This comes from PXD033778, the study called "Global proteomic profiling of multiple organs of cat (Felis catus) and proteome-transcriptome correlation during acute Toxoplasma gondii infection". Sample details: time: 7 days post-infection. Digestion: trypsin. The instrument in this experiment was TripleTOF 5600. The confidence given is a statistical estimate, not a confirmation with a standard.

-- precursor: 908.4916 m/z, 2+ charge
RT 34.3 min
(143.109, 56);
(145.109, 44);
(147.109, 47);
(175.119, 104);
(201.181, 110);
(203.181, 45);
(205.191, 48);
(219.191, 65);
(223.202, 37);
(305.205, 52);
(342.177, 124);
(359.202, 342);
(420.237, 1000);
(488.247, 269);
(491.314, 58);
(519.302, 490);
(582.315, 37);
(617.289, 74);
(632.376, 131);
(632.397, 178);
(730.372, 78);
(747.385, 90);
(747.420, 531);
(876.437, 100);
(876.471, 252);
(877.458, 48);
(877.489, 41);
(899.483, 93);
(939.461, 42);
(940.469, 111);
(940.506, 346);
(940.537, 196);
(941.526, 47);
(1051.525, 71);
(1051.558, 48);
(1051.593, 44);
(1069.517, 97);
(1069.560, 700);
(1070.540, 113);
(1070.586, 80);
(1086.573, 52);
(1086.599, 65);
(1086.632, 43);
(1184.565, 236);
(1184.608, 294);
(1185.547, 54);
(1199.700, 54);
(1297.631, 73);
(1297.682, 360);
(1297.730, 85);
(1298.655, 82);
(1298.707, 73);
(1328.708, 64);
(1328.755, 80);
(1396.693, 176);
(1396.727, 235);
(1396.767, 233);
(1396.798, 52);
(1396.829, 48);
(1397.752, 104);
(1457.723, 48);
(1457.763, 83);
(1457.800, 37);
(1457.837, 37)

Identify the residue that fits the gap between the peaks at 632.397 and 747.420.
Peak-to-peak difference 115.023; matches aspartate (D), residue mass 115.027.

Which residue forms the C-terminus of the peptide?
Residue: arginine (R).

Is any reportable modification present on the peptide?
Yes: an iTRAQ 8-plex tag on the N-terminus.

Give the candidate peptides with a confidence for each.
{"(+304.21)-DVIDEPILEEPSR": "secure"}

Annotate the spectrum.
420.237 b1, 1069.560 y9, 747.420 b4, 519.302 b2, 1297.682 y11, 940.506 y8, 359.202 y3, 488.247 y4, 876.471 b5, 1184.565 y10, 1396.727 y12, 632.397 b3, 342.177 y3-NH3, 175.119 y1, 899.483 prec-H2O(2+), 1457.763 b10, 730.372 y6, 617.289 y5, 1086.599 b7, 1328.708 b9, 491.314 a2, 1199.700 b8, 1051.558 y9-H2O, 582.315 int PILEE